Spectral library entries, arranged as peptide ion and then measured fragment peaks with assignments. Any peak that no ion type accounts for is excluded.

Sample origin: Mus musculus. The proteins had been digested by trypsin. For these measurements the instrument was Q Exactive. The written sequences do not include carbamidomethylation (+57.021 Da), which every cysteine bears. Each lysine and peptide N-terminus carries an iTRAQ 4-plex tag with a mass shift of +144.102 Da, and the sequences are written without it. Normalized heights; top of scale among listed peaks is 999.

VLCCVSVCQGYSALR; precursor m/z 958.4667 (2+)
133.043	151	immonium C(cam)
136.076	318	immonium Y
145.109	999	whole tag
158.093	171	y1-17
175.119	823	y1
216.182	435	a1
244.178	667	b1
289.097	134	internal CQ
346.118	181	internal CQG
357.262	265	b2
446.271	142	y4
517.293	217	b3
649.330	151	y6-17
666.356	254	y6
677.326	131	b4
845.413	216	b6-18
954.448	388	y8
1053.516	211	y9
1140.545	651	y10
1239.611	208	y11
1399.644	250	y12
1559.678	257	y13
1672.761	195	y14
Confidence: confident, 99%

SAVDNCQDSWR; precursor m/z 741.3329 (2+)
133.043	56	immonium C(cam)
145.108	221	whole tag
158.092	136	y1-17
159.092	206	immonium W
175.119	604	y1
204.145	216	a1
232.141	444	b1
246.123	106	internal SW-28
274.119	109	internal SW
275.081	64	internal NC
275.183	162	a2
289.096	68	internal CQ
303.178	472	b2
344.172	125	y2-17
361.198	134	y2
374.251	262	a3
390.108	58	internal DNC
402.247	338	b3
404.123	95	internal CQD
431.204	65	y3-17
448.230	999	y3
517.274	409	b4
518.166	64	internal DNCQ
563.256	108	y4
631.318	127	b5
674.289	44	y5-17
691.316	99	y5
791.345	59	b6
851.346	131	y6
948.363	151	y7-17
965.390	719	y7
1034.432	63	b8
1080.415	386	y8
1179.484	177	y9
1250.522	220	y10
Confidence: confident, 99%

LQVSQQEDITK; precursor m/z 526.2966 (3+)
101.071	111	immonium Q
145.109	156	whole tag
216.098	90	internal SQ
258.193	101	b1
291.215	546	y1
374.252	48	y2-18
386.252	513	b2
392.262	999	y2
430.236	46	y6-18^2
457.326	108	a3
485.321	547	b3
505.347	334	y3
554.342	342	b4-18
572.353	212	b4
620.374	374	y4
682.401	113	b5-18
700.412	143	b5
731.406	70	y5-18
749.417	171	y5
828.472	61	b6
860.450	47	y6-17
1072.539	64	b8
Confidence: confident, 99%

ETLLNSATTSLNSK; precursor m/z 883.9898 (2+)
145.109	693	whole tag
202.082	116	internal NS
246.156	314	a1
274.151	555	b1
291.214	686	y1
347.205	122	a2
357.189	198	b2-18
375.199	930	b2
378.247	602	y2
460.288	553	a3
470.273	156	b3-18
475.263	126	y3-17
488.283	999	b3
492.290	600	y3
573.372	105	a4
601.368	346	b4
605.374	264	y4
692.406	331	y5
715.412	243	b5
793.454	270	y6
894.502	211	y7
965.536	158	y8
1052.569	172	y9
1166.612	224	y10
Confidence: confident, 99%

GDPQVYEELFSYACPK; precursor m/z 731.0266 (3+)
102.055	63	immonium E
120.081	262	immonium F
136.076	511	immonium Y
145.109	102	whole tag
259.092	110	internal EE
265.118	54	internal YE-28
291.215	352	y1
293.113	197	internal YE
317.157	217	b2
388.267	999	y2
422.155	112	internal YEE
514.276	59	a4
531.273	62	y3-17
542.269	436	b4
548.299	237	y3
613.345	121	a5
619.336	206	y4
641.338	701	b5
782.400	110	y5
804.403	190	b6
869.433	187	y6
933.443	199	b7
1016.494	95	y7
1062.487	432	b8
1175.564	77	b9
Confidence: confident, 99%